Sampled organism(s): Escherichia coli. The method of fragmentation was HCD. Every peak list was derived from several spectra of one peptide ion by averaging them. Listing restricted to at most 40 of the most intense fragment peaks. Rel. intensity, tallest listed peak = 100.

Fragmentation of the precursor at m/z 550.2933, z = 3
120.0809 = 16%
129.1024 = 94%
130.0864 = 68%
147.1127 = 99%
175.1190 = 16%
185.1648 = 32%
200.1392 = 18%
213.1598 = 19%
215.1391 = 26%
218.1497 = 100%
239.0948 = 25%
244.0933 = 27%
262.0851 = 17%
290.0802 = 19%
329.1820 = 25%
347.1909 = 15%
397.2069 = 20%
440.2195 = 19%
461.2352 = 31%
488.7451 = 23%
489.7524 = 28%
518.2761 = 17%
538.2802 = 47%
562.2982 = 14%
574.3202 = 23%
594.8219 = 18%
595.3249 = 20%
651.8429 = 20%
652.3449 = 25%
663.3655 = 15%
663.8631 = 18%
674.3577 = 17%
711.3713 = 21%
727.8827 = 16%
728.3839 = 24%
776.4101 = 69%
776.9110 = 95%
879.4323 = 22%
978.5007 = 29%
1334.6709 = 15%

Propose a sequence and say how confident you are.
PPEERPAAGAVINEAK (high)

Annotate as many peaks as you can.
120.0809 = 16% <?>
129.1024 = 94% <y1-H2O>
130.0864 = 68% <y1-NH3>
147.1127 = 99% <y1>
175.1190 = 16% <?>
185.1648 = 32% <int(VI-CO)>
200.1392 = 18% <y2-H2O>
213.1598 = 19% <int(VI)>
215.1391 = 26% <?>
218.1497 = 100% <y2>
239.0948 = 25% <?>
244.0933 = 27% <int(NE)>
262.0851 = 17% <?>
290.0802 = 19% <?>
329.1820 = 25% <y3-H2O>
347.1909 = 15% <y3>
397.2069 = 20% <?>
440.2195 = 19% <?>
461.2352 = 31% <y4>
488.7451 = 23% <b10++>
489.7524 = 28% <?>
518.2761 = 17% <?>
538.2802 = 47% <b11++>
562.2982 = 14% <?>
574.3202 = 23% <y5>
594.8219 = 18% <b12++>
595.3249 = 20% <b12++ iso1>
651.8429 = 20% <b13++>
652.3449 = 25% <b13++ iso1>
663.3655 = 15% <y13++>
663.8631 = 18% <y13++ iso1>
674.3577 = 17% <?>
711.3713 = 21% <?>
727.8827 = 16% <y14++>
728.3839 = 24% <y14++ iso1>
776.4101 = 69% <y15++>
776.9110 = 95% <y15++ iso1>
879.4323 = 22% <?>
978.5007 = 29% <?>
1334.6709 = 15% <?>

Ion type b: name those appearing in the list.
b10, b11, b12 and b13.